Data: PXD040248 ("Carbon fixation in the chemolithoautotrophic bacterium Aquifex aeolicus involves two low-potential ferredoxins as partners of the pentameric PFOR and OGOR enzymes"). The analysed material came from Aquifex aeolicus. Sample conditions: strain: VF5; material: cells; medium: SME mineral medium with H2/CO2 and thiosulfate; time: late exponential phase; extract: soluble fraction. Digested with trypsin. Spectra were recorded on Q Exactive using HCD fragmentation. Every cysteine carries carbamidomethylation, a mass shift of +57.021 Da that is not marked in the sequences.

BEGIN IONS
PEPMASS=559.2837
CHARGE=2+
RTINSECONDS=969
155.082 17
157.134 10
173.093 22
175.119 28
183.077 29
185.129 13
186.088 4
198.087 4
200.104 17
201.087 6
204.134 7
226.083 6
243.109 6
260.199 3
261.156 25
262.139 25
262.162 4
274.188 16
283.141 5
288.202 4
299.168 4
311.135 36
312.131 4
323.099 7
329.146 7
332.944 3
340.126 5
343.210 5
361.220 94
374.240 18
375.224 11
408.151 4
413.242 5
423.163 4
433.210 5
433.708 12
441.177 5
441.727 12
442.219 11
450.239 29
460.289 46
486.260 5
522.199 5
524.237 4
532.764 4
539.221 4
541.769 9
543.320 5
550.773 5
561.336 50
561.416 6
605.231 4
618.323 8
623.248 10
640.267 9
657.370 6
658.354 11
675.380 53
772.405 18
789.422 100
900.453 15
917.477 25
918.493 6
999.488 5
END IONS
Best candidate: EAQNNTVSVR
Confidence: 0.99
Modifications: none
Formula: C44H76N16O18
Calculated monoisotopic mass: 1116.5523 Da
Precursor mass error: +0.4 ppm
Bonds covered: 8 of 9
Organism: Aquifex aeolicus
Observed mass: 1116.553 Da
Order not fixed by the main ion series: E1-A2
Peak labels: 173.093 is a2 | 175.119 is y1 | 183.077 is b2-H2O | 200.104 is AQ internal | 201.087 is b2 | 243.109 is QN internal | 274.188 is y2 | 311.135 is b3-H2O | 329.146 is b3 | 343.210 is y3-H2O | 361.220 is y3 | 450.239 is y8-H2O^2 | 460.289 is y4 | 539.221 is b5-H2O | 543.320 is y5-H2O | 550.773 is p-NH3^2 | 561.336 is y5 | 640.267 is b6-H2O | 657.370 is y6-H2O | 658.354 is y6-NH3 | 675.380 is y6 | 789.422 is y7 | 900.453 is y8-NH3 | 917.477 is y8